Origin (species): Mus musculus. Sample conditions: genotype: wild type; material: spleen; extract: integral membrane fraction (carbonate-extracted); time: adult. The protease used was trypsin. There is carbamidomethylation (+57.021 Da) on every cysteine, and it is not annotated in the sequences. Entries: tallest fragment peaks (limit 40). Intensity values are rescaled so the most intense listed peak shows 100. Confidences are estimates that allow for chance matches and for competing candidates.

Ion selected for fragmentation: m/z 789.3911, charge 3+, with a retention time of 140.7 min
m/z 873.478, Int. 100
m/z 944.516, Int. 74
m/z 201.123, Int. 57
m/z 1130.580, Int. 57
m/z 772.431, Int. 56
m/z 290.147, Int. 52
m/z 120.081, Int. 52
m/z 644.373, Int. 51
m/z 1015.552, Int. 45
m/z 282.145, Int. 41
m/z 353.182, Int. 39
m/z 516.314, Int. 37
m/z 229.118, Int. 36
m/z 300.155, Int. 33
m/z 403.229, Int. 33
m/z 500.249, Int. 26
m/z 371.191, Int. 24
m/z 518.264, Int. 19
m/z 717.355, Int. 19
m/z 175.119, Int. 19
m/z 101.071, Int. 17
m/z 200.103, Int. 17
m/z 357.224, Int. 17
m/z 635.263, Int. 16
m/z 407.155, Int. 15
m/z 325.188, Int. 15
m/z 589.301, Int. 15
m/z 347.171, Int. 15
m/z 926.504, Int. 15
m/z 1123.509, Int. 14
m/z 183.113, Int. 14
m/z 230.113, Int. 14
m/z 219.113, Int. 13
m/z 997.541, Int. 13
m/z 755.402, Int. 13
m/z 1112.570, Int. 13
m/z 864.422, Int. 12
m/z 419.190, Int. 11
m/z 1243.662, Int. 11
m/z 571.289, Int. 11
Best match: EVAAFAQFGSDLDAATQQLLS(fo)R - 0.90
Calculated monoisotopic mass: 2365.1550 Da; Backbone bonds with an ion: 18 of 21; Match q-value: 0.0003
Fragment matches:
101.071	imm Q
120.081	imm F
175.119	y1
200.103	internal AQ
201.123	a2
219.113	internal AF
229.118	b2
230.113	internal TQ
282.145	b3-H2O
290.147	y2
300.155	b3
347.171	internal FAQ
353.182	b4-H2O
371.191	b4
403.229	y3
407.155	internal FGSD
500.249	b5-H2O
516.314	y4
518.264	b5
571.289	b6-H2O
589.301	b6
644.373	y5
717.355	b7
755.402	y6-NH3
772.431	y6
864.422	b8
873.478	y7
926.504	y8-H2O
944.516	y8
997.541	y9-H2O
1015.552	y9
1112.570	y10-H2O
1123.509	b11
1130.580	y10
1243.662	y11